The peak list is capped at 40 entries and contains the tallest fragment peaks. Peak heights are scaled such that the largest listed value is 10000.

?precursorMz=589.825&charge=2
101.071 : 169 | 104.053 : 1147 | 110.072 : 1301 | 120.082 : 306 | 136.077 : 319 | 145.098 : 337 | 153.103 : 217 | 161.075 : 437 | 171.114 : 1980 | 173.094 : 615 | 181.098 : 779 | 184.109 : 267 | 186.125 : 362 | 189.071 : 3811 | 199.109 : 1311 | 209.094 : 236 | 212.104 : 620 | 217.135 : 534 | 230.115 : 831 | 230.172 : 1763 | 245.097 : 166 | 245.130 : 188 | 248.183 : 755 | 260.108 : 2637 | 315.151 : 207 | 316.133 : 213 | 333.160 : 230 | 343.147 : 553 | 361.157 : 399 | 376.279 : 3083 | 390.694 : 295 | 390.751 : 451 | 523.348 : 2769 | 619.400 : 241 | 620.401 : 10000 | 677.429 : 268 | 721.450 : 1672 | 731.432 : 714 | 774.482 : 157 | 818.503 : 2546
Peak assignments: 376.279 -> y1, 523.348 -> y2, 620.401 -> y3, 721.450 -> y4, 818.503 -> y5, 189.071 -> b2, 260.108 -> b3, 361.157 -> b4, 343.147 -> b4-H2O, 161.075 -> a2, 333.160 -> a4, 145.098 -> internal AT-CO, 171.114 -> internal TP-CO, 173.094 -> internal AT, 181.098 -> internal TP-H2O, 199.109 -> internal TP, 212.104 -> internal GAT-H2O, 217.135 -> internal PF-CO, 230.115 -> internal GAT, 245.130 -> internal PF, 104.053 -> immonium M, 120.082 -> immonium F, 230.172 -> cleaved tag
Assignment: MGATPTPFK(tmt) 0.99
Modified residues: a TMT 6/10/11-plex tag on K9; Elemental formula: C51[13C]4H88N11[15N]O14S; Theoretical neutral mass: 1177.6368 Da; Explained intensity: 86%; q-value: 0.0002; From protein: Tight junction protein 2 (Tjp2, Q9Z0U1); Location: 432-440; Order not shown by the fragments: M1-G2

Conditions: The analysed material came from Mus musculus. Sample conditions: material: brain myelin; mixed conditions: wild type and FA2H knockout at 6, 13 and 17 months. Protein cleavage by trypsin. Recorded on LTQ Orbitrap Velos. Peaks come from MaxQuant's processed lists, in which most multiply charged fragments are given as 1+.